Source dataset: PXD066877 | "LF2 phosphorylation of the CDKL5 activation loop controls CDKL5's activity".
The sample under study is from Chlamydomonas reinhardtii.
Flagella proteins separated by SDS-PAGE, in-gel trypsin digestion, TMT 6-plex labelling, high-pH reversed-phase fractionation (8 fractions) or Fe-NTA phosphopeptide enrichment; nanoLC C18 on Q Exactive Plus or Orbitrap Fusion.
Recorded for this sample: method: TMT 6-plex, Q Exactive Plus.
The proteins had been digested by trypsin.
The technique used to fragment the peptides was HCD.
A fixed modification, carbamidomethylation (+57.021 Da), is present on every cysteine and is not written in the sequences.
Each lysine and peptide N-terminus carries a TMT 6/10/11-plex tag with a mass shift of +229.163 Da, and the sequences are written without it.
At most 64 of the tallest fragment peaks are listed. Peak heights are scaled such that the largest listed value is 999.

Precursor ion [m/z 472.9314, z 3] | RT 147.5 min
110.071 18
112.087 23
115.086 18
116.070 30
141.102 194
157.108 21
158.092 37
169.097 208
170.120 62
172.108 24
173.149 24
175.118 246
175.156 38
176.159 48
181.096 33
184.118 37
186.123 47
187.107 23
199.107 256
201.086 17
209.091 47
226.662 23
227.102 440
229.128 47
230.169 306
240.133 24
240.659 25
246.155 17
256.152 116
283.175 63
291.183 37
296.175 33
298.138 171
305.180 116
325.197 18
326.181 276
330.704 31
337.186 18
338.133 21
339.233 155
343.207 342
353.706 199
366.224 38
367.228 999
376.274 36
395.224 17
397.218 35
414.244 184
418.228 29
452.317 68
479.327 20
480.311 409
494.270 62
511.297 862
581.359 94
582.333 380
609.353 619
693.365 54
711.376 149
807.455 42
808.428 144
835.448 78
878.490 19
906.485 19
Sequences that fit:
* HIEPEAPAPAR (prob. 99%)
Elemental formula: C60[13C]4H102N17[15N]O18 | Theoretical neutral mass: 1415.7724 Da | Mass error: -0.0 ppm | Intensity explained: 93% | Bond coverage: 10 of 10 | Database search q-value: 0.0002 | From protein: Arf-GAP domain-containing protein (CHLRE_17g715350v5, A0A2K3CPX5) | Order taken from the database: none
Assignments:
110.071 18 imm H
112.087 23 imm R-NH3
115.086 18 unknown
116.070 30 unknown
141.102 194 internal-AP-CO
157.108 21 y1-H2O
158.092 37 y1-NH3
169.097 208 internal-AP
170.120 62 unknown
172.108 24 y3 2+
173.149 24 unknown
175.118 246 y1
175.156 38 unknown
176.159 48 unknown
181.096 33 unknown
184.118 37 b1 2+
186.123 47 unknown
187.107 23 unknown
199.107 256 internal-EP-CO
201.086 17 internal-EA
209.091 47 internal-EP-H2O
226.662 23 unknown
227.102 440 internal-EP
229.128 47 y2-NH3
230.169 306 tag ion
240.133 24 internal-APA
240.659 25 b2 2+
246.155 17 y2
256.152 116 y5 2+
283.175 63 unknown
291.183 37 unknown
296.175 33 b3-H2O 2+
298.138 171 internal-PEA
305.180 116 b3 2+
325.197 18 y3-H2O
326.181 276 y3-NH3
330.704 31 unknown
337.186 18 internal-APAP
338.133 21 unknown
339.233 155 a1
343.207 342 y3
353.706 199 b4 2+
366.224 38 unknown
367.228 999 b1
376.274 36 unknown
395.224 17 unknown
397.218 35 y4-NH3
414.244 184 y4
418.228 29 b5 2+
452.317 68 a2
479.327 20 unknown
480.311 409 b2
494.270 62 y5-NH3
511.297 862 y5
581.359 94 a3
582.333 380 y6
609.353 619 b3
693.365 54 y7-H2O
711.376 149 y7
807.455 42 a5
808.428 144 y8
835.448 78 b5
878.490 19 a6
906.485 19 b6